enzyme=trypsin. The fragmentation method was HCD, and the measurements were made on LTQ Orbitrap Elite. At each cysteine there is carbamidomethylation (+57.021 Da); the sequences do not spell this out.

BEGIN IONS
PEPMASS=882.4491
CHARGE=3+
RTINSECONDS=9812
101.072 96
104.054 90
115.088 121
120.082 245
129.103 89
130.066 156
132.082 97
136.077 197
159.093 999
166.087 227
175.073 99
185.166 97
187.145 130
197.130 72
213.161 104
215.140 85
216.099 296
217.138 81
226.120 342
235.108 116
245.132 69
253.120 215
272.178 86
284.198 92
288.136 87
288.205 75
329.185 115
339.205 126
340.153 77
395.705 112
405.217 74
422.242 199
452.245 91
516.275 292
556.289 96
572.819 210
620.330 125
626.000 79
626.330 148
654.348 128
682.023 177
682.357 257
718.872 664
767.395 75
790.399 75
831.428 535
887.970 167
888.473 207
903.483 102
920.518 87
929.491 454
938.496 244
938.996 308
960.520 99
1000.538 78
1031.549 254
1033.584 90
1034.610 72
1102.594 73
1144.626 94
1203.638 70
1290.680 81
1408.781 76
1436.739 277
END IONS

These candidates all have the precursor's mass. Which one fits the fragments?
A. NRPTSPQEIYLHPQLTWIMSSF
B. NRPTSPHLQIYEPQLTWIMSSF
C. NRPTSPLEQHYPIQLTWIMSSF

B (NRPTSPHLQIYEPQLTWIMSSF). Ion types: b and y; matched: 11 for A, 19 for B and 9 for C.

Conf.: 0.99
Ion assignments:
101.072 → imm Q
104.054 → imm M
120.082 → imm F
136.077 → imm Y
159.093 → imm W
166.087 → y_1
175.073 → int(SS)
187.145 → int(LT-CO)
197.130 → int(LT-H2O)
215.140 → int(LT)
217.138 → int(IM-CO)
226.120 → int(PQ)
235.108 → y_2-H2O
245.132 → int(IM)
253.120 → y_2
288.136 → int(TW)
339.205 → int(PQL)
340.153 → y_3
395.705 → b_7^2
405.217 → int(QIY)
452.245 → b_8^2
516.275 → b_9^2
556.289 → b_5
572.819 → b_10^2
626.330 → int(PQLTW)
654.348 → b_11^2
718.872 → b_12^2
767.395 → b_13^2
790.399 → b_7
831.428 → b_14^2
887.970 → b_15^2
888.473 → b_15^2 iso1
903.483 → b_8
929.491 → b_16-H2O^2
938.496 → b_16^2
938.996 → b_16^2 iso1
1031.549 → b_9
1144.626 → b_10
1290.680 → b_11-NH3
1436.739 → b_12